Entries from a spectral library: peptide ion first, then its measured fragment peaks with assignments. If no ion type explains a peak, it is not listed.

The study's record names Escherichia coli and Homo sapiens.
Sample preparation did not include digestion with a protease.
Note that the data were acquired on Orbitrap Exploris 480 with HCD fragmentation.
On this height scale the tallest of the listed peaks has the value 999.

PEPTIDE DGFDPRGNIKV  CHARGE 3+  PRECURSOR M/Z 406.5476
* 118.0861|58 y1
* 120.0808|999 imm. F
* 145.0606|106 a2
* 173.0555|91 b2
* 246.1819|81 y2
* 302.1137|27 b3-H2O
* 320.1226|62 b3
* 383.7343|81 y7-NH3++
* 392.2454|502 y7++
* 425.2251|119 internal PRGN
* 538.3093|388 internal PRGNI
* 551.8062|24 y10++
* 783.4880|24 y7
Estimated confidence: 99%

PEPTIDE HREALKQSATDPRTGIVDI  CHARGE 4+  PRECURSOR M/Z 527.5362
* 110.0712|183 imm. H
* 132.1020|564 y1
* 247.1286|593 y2
* 368.2178|180 b6++
* 412.2312|109 internal PRTG
* 423.2404|192 b7-H2O++
* 432.2461|313 b7++
* 475.7623|161 b8++
* 511.2805|240 b9++
* 525.3150|474 internal PRTGI
* 550.2890|126 b15+++
* 587.9822|330 b16+++
* 607.3348|249 b5
* 610.3100|186 b11-H2O++
* 610.8097|199 b11-NH3++
* 619.3184|999 b11++
* 621.0039|122 b17+++
* 659.3491|406 b18+++
* 735.4231|370 b6
* 824.9262|117 b15++
* 881.4715|352 b16++
* 1237.6309|221 b11
Estimated confidence: 99%

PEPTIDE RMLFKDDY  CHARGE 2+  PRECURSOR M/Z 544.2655
* 120.0810|419 imm. F
* 136.0759|799 imm. Y
* 182.0815|549 y1
* 288.1486|80 b2
* 297.1084|278 y2
* 359.1547|87 internal KDD
* 373.2394|137 a3
* 387.2101|344 b6-H2O++
* 396.2157|626 b6++
* 401.2300|289 b3
* 445.2144|97 b7-NH3++
* 453.7291|999 b7++
* 520.3065|406 a4
* 535.7559|187 parent-NH3++
* 540.2285|145 y4
* 548.3021|846 b4
* 659.3737|152 b5-NH3
* 676.3984|742 b5
* 774.4011|90 b6-NH3
* 791.4242|521 b6
* 906.4499|204 b7
Estimated confidence: 99%